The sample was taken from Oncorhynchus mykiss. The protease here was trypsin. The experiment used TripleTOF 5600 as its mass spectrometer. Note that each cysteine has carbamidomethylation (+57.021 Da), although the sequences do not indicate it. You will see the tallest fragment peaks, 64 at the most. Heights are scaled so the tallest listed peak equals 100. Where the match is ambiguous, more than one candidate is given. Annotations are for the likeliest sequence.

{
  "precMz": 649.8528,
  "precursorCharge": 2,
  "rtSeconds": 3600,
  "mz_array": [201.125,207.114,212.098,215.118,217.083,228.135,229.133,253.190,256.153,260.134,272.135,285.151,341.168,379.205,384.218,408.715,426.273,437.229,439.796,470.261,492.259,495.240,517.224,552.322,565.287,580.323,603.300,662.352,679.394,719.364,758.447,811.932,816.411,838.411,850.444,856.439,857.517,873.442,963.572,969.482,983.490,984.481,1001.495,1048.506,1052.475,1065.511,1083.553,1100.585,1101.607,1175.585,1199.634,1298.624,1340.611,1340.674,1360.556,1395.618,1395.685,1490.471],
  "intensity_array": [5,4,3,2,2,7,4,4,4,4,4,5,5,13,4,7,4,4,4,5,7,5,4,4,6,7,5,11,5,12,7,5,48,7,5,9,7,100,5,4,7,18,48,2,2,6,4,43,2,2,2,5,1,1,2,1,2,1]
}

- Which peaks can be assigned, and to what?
  228.135 internal VQ, 379.205 y3, 408.715 y7^2+, 426.273 b4, 437.229 y8^2+, 495.240 internal PGPWG, 565.287 y4, 662.352 y5, 719.364 y6, 816.411 y7, 873.442 y8, 984.481 y9-NH3, 1001.495 y9, 1083.553 y10-NH3, 1100.585 y10, 1199.634 y11

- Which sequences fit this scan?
    VVVQGPGPWGFR [firm]